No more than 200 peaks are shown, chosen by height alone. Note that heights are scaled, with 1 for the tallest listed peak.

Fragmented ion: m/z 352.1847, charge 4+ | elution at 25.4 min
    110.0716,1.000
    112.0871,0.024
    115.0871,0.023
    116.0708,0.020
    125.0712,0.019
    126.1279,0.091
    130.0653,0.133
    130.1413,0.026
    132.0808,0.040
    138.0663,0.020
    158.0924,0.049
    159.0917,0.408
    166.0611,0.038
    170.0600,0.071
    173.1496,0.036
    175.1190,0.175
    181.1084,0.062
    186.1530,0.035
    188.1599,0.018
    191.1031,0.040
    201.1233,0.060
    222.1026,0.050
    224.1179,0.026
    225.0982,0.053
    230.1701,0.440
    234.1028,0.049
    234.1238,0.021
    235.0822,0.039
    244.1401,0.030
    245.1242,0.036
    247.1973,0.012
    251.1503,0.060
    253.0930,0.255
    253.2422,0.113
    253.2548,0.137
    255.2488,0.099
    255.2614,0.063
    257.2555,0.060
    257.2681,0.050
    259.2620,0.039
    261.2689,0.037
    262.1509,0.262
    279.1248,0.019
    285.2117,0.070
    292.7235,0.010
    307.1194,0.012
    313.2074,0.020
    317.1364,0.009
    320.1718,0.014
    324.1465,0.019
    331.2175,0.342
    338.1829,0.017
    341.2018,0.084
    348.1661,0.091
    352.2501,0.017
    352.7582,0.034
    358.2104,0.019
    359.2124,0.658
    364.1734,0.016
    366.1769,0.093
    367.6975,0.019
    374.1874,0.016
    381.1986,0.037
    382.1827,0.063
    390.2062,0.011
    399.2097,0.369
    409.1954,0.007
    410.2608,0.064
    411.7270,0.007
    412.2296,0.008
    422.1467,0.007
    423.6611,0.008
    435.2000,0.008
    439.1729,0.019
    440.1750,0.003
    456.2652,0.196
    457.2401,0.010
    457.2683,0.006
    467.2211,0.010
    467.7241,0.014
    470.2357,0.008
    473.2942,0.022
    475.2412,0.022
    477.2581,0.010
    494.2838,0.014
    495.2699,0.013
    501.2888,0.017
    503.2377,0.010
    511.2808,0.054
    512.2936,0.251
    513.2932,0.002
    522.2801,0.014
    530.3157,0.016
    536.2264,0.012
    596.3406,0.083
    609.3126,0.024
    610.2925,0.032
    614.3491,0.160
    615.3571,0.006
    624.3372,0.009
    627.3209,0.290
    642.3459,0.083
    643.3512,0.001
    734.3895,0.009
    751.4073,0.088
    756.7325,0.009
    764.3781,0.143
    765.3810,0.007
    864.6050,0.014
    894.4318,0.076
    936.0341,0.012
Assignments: y1 (175.1190), y2 (262.1509), y3 (399.2097), y4 (512.2936), y5 (627.3209), y6 (764.3781), b1 (359.2124), b2 (456.2652), b3 (642.3459), b4++ (390.2062), b5 (894.4318), y1-NH3 (158.0924), y2-H2O (244.1401), y2-NH3 (245.1242), y3-H2O (381.1986), y3-NH3 (382.1827), y3-H2O++ (191.1031), y4-H2O (494.2838), y4-NH3 (495.2699), y5-H2O (609.3126), y5-NH3 (610.2925), y7-NH3++ (467.2211), b3-H2O (624.3372), a1 (331.2175), a3 (614.3491), internal HS (225.0982), internal IH (251.1503), internal HD (253.0930), internal IHS-H2O (320.1718), internal WH (324.1465), internal IHS (338.1829), internal HDI (366.1769), internal WHD (439.1729), internal HDIH (503.2377), internal PWHD (536.2264), immonium H (110.0716), immonium R-NH3 (112.0871), immonium W (159.0917), whole tag (230.1701), reporter (126.1279), reporter (130.1413), internal WHD isotope (440.1750), b2 isotope (457.2683), y4 isotope (513.2932), a3 isotope (615.3571), b3 isotope (643.3512), y6 isotope (765.3810)
Assignment: (tmt)-EPWHDIHSR
How sure: 99%
PTMs: a TMT 6/10/11-plex tag on the N-terminus
Elemental formula: C60[13C]4H93N18[15N]O17
Monoisotopic mass: 1404.7101 Da
Intensity explained: 72%
Order taken from the database: none

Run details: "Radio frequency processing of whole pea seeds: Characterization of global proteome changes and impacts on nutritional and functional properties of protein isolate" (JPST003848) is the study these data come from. The sample was taken from Lathyrus oleraceus subsp. oleraceus. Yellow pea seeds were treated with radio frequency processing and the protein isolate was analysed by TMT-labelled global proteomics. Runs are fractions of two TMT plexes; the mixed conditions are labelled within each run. The protease used was trypsin. Instrument used: Q Exactive.